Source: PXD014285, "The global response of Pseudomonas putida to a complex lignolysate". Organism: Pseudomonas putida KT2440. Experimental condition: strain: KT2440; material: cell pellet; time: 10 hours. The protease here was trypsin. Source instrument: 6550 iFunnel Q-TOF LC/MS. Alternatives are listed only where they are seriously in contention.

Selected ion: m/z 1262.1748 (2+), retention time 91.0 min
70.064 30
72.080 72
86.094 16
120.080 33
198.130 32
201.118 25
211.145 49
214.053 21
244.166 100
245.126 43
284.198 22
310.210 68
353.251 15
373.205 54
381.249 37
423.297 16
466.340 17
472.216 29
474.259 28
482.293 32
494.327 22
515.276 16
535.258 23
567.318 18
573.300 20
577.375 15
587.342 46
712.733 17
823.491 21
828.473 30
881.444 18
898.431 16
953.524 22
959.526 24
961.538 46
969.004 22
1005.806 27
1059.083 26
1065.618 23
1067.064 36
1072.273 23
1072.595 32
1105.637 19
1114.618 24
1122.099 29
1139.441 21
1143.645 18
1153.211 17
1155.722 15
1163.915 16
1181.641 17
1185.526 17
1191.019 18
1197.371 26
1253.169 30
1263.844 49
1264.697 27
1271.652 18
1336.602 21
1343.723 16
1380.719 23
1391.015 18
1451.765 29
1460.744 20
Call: LPVLATLDELDEAALMQILTEPK (0.99)
Elemental formula: C113H191N25O37S
Mass error: -8.0 ppm
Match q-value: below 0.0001
From protein: ATP-dependent Clp protease ATP-binding subunit ClpX (clpX, Q88KI9)
Neutral mass: 2522.335 Da
Peak annotations:
y(2) 244.166
immonium V 72.080
b(3) 310.210
y(3) 373.205
b(2) 211.145
y(5) 587.342
internal PVLA 381.249
internal PVLAT 482.293
y(9) 1072.595
y(7) 828.473
prec-H2O²⁺ 1253.169
immonium P 70.064
b(14) 1451.765
y(4) 474.259
y(8) 959.526
b(13) 1380.719
b(10) 1065.618
internal VLA 284.198
b(5) 494.327
b(8) 823.491
y(10) 1143.645
a(5) 466.340
immonium L/I 86.094
y(12) 1343.723
b(4) 423.297
b(6)-H2O 577.375